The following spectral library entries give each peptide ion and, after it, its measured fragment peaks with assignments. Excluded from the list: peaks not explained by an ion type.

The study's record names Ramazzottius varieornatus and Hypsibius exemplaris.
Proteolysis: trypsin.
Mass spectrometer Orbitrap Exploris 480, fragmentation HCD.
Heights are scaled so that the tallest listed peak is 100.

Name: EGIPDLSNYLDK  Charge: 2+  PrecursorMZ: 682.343
147.1130 8 y1
169.0612 16 b2-H2O
173.1298 2 int. LS-CO
185.0923 8 int. PD-CO
187.0715 40 b2
201.1232 3 int. LS
213.0871 24 int. PD
262.1417 10 y2
272.1617 5 a3
282.1439 2 b3-H2O
300.1562 8 b3
326.1725 8 int. IPD
365.1451 3 int. SNY
413.2006 4 int. PDLS
527.2495 4 int. PDLSN
532.7673 67 y9++
538.2911 5 y4
652.3318 9 y5
690.3100 6 int. PDLSNY
739.3629 21 y6
852.4483 24 y7
967.4747 34 y8
1047.5072 5 y9-NH3
1064.5271 100 y9
Estimated confidence: near certain, 99%

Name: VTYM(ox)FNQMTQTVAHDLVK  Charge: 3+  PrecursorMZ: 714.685
173.1283 100 a2
201.1237 46 b2
229.1189 19 int. DL
230.1125 16 int. TQ
246.1832 17 y2
311.1044 36 int. YM(ox)
346.1756 32 b3-H2O
474.2937 28 y4
611.3508 25 y5
682.3887 59 y6
781.4612 40 y7
807.9070 21 y14-NH3++
816.4111 43 y14++
882.5046 75 y8
889.9177 30 y15++
993.5301 29 y9-NH3
1010.5712 32 y9
1111.6069 61 y10
Estimated confidence: near certain, 98%

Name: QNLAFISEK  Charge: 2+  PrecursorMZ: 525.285
120.0805 42 Imm-F
129.1020 68 y1-H2O
130.0860 29 y1-NH3
147.1127 100 y1
201.1230 16 int. IS
225.0976 33 b2-H2O
226.0829 26 b2-NH3
243.1083 22 b2
276.1556 17 y2
339.1637 61 b3-NH3
363.1879 77 y3
409.2185 26 b4-H2O
410.2032 26 b4-NH3
476.2702 34 y4
516.2827 53 prec-H2O++
556.2882 21 b5-H2O
623.3384 75 y5
694.3781 72 y6
807.4624 41 y7
921.4923 12 y8
Estimated confidence: near certain, 99%

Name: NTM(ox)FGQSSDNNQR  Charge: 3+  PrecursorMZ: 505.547
157.0605 8 int. SS-H2O
175.0712 11 int. SS
175.1185 29 y1
186.0874 12 int. GQ
188.1031 17 a2
203.0662 7 int. SD
216.0979 22 b2
257.6251 6 y4-NH3++
267.1148 15 int. M(ox)F-CO
286.1520 13 y2-NH3
295.1115 14 int. M(ox)F
303.1773 20 y2
345.1232 13 b3-H2O
346.1057 9 b3-NH3
352.1344 7 int. M(ox)FG
363.1328 33 b3
367.1613 5 y6++
400.1931 11 y3-NH3
417.2217 36 y3
480.1891 6 int. M(ox)FGQ
492.1915 6 b4-H2O
510.2015 16 b4
514.2360 14 y4-NH3
531.2631 91 y4
549.2123 14 b5-H2O
567.2236 23 b5
628.2790 5 y5-H2O
629.2652 24 y5-NH3
646.2905 100 y5
677.2720 8 b6-H2O
678.2550 9 b6-NH3
695.2775 10 b6
715.3057 8 y6-H2O
716.2989 17 y6-NH3
733.3220 77 y6
802.3449 13 y7-H2O
803.3264 18 y7-NH3
820.3544 79 y7
Estimated confidence: near certain, 99%